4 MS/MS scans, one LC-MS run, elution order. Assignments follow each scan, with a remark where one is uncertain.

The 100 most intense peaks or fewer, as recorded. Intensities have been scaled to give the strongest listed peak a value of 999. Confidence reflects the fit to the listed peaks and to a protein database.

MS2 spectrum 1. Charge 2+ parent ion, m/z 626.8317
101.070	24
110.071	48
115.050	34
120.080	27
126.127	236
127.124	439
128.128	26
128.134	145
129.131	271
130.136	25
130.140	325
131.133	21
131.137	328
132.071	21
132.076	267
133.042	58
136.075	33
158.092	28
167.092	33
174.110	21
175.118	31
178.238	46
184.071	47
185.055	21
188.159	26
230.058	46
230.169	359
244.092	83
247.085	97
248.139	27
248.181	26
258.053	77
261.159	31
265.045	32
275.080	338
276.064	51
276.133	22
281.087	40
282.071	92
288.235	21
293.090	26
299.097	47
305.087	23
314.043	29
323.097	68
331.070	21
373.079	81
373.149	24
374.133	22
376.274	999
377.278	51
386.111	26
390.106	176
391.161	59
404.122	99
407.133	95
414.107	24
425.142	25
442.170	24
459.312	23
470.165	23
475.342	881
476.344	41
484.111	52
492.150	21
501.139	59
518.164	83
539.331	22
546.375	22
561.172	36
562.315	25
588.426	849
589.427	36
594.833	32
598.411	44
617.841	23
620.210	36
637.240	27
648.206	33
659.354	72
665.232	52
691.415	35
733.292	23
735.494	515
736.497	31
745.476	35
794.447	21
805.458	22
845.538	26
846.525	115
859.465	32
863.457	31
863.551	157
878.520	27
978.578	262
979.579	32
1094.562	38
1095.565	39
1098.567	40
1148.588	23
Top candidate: NC(cam)DQFLVK(tmt)
Confidence: 99%
Cleavages seen: 6 of 7
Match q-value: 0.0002
Marked peaks:
- 101.070: immonium Q
- 120.080: immonium F
- 126.127: reporter ion
- 127.124: reporter ion
- 128.128: reporter ion
- 128.134: reporter ion
- 129.131: reporter ion
- 130.136: reporter ion
- 130.140: reporter ion
- 131.133: reporter ion
- 131.137: reporter ion
- 133.042: immonium C(cam)
- 230.169: whole tag
- 244.092: int. DQ
- 247.085: a2
- 248.139: int. QF-CO
- 258.053: b2-NH3
- 261.159: int. FL
- 275.080: b2
- 276.064: int. C(cam)D
- 276.133: int. QF
- 373.079: b3-NH3
- 376.274: y1
- 377.278: y1+i
- 390.106: b3
- 391.161: int. DQF
- 404.122: int. C(cam)DQ
- 475.342: y2
- 476.344: y2+i
- 501.139: b4-NH3
- 518.164: b4
- 588.426: y3
- 589.427: y3+i
- 637.240: a5
- 648.206: b5-NH3
- 665.232: b5
- 735.494: y4
- 736.497: y4+i
- 846.525: y5-NH3
- 863.551: y5
- 978.578: y6
- 979.579: y6+i

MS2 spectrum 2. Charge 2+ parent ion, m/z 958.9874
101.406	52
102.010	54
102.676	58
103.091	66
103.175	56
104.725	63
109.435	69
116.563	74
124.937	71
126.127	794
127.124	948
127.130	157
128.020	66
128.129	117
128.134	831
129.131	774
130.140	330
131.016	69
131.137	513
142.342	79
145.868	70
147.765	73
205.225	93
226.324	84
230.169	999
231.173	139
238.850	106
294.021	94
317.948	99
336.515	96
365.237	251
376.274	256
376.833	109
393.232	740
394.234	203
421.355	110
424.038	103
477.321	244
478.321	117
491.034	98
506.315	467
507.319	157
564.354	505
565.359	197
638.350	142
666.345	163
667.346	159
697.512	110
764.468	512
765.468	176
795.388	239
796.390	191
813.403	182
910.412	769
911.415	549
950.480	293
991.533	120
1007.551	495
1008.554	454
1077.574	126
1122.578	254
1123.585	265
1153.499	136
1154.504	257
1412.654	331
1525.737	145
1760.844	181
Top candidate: (tmt)-YIC(cam)EN(deam)QDSISTK(tmt)
Confidence: 99%
Cleavages seen: 9 of 11
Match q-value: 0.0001
Marked peaks:
- 126.127: reporter ion
- 127.124: reporter ion
- 127.130: reporter ion
- 128.129: reporter ion
- 128.134: reporter ion
- 129.131: reporter ion
- 130.140: reporter ion
- 131.137: reporter ion
- 230.169: whole tag
- 231.173: whole tag+i
- 365.237: a1
- 376.274: y1
- 393.232: b1
- 394.234: b1+i
- 477.321: y2
- 478.321: y2+i
- 506.315: b2
- 507.319: b2+i
- 564.354: y3
- 565.359: y3+i
- 638.350: a3
- 666.345: b3
- 764.468: y5
- 765.468: y5+i
- 795.388: b4
- 796.390: b4+i
- 910.412: b5
- 911.415: b5+i
- 1007.551: y7
- 1008.554: y7+i
- 1122.578: y8
- 1123.585: y8+i
- 1153.499: b7

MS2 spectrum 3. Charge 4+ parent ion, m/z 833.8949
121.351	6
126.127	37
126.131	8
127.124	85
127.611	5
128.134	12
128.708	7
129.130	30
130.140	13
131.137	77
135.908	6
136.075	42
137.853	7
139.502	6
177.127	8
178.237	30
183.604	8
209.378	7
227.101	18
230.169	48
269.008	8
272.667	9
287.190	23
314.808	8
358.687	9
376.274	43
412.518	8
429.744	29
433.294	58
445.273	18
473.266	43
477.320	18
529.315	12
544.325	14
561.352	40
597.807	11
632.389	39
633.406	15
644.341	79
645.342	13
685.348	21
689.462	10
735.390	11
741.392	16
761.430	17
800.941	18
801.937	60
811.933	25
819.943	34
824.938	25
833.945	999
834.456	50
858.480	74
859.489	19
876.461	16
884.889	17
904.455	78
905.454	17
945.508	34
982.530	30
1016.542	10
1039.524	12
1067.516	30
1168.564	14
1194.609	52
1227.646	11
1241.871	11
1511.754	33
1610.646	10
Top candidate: (tmt)-LGEDPYYTEN(deam)GGGQGYSSGPGASPEAQGK(tmt)
Confidence: 85%
Cleavages seen: 15 of 28
Marked peaks:
- 126.127: reporter ion
- 126.131: reporter ion
- 127.124: reporter ion
- 128.134: reporter ion
- 129.130: reporter ion
- 130.140: reporter ion
- 131.137: reporter ion
- 136.075: immonium Y
- 227.101: int. PE
- 230.169: whole tag
- 272.667: y3-NH3^2
- 376.274: y1
- 429.744: y6^2
- 433.294: y2
- 529.315: b3
- 544.325: y3-NH3
- 561.352: y3
- 632.389: y4
- 644.341: b4
- 645.342: b4+i
- 741.392: b5
- 761.430: y5
- 858.480: y6
- 859.489: y6+i
- 876.461: a6
- 904.455: b6
- 905.454: b6+i
- 945.508: y7
- 1016.542: y8
- 1039.524: a7
- 1067.516: b7
- 1168.564: b8
- 1227.646: y11

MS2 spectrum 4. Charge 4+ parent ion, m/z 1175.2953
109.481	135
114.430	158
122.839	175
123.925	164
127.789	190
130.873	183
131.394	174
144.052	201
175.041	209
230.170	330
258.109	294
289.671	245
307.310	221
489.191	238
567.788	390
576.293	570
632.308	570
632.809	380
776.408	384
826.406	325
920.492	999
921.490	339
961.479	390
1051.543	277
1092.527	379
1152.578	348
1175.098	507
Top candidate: (tmt)-TVFVEDMTEEQLASAMELPC(cam)GLTN(deam)LGNTC(cam)YMNATVQC(cam)IR as its M+1 isotope
Confidence: 30%
Could also be: (tmt)-TVFVEDMTEEQLASAMELPC(cam)GLTNLGN(deam)TC(cam)YMNATVQC(cam)IR as its M+1 isotope (25%)
Marked peaks (best match):
- 230.170: whole tag
- 258.109: int. EQ
- 576.293: y4
- 776.408: y6
- 920.492: b6
- 921.490: b6+i
- 961.479: y8
- 1051.543: b7
- 1092.527: y9
- 1152.578: b8

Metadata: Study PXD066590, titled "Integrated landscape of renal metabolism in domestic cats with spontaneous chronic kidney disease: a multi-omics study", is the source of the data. Species of origin: Felis catus. Protease: trypsin. Spectra were acquired on Orbitrap Fusion Lumos.